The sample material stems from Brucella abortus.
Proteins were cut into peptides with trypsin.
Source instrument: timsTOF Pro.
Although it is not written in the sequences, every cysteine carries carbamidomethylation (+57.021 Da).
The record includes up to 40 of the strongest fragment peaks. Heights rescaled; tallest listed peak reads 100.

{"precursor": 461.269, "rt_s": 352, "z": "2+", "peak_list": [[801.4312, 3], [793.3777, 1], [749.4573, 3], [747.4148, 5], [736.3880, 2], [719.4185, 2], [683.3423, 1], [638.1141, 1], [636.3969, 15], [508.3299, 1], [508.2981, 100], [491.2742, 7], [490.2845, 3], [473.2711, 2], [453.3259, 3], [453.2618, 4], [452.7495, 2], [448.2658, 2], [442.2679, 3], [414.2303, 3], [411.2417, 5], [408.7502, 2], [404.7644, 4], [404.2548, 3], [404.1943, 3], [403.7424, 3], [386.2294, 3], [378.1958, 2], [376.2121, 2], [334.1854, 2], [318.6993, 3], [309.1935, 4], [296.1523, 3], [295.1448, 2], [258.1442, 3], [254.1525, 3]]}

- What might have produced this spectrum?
  DGLKPVHR (prob. 0.99)

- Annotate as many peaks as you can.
  258.1442 a3, 318.6993 y5²⁺, 334.1854 internal PVH, 411.2417 y3, 414.2303 b4, 452.7495 precursor-NH3²⁺, 490.2845 y4-H2O, 491.2742 y4-NH3, 508.2981 y4, 636.3969 y5, 719.4185 a7, 747.4148 b7

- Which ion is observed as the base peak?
  The ion y4 accounts for m/z 508.2981: the last 4 residues (PVHR), charge 1+.

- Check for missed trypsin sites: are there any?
  No.

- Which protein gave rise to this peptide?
  DNA gyrase subunit A (gyrA, Q57D40), residues 43 to 50 (other genes whose proteins hold it: 1).